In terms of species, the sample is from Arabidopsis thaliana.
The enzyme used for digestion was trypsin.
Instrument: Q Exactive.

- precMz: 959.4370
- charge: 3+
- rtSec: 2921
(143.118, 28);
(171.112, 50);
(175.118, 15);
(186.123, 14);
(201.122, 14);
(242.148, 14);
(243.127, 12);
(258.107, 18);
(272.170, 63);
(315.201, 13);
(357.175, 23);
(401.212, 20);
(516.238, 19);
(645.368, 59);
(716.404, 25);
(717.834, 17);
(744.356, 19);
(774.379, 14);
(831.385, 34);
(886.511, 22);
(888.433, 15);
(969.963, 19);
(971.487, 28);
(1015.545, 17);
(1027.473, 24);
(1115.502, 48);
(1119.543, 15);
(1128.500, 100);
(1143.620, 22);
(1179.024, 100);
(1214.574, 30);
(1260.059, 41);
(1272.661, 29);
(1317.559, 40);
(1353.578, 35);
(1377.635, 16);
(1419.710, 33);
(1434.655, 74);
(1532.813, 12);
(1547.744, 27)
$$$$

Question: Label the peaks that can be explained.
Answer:
175.12: y1 +R
272.17: y2 +P
401.21: y3 +E
516.24: y4 +D
744.36: y6 +LD
831.39: y7 +S
1115.50: y9 +FH
1214.57: y10 +V
1377.64: y11 +Y
1434.66: y12 +G
717.83: y12++
1547.74: y13 +L
774.38: y13++
888.43: y15++ +DL
969.96: y16++ +Y
1027.47: y17++ +D
1128.50: y19++ +SD
1179.02: y20++ +T
1353.58: y23++ +ADY
171.11: b2 +VA
242.15: b3 +A
357.18: b4 +D
143.12: a2
201.12: SL internal
258.11: AAD internal

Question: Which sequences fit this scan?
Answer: VAADYTSDDYDLLGYVFHSLDDEPR
Certainty: high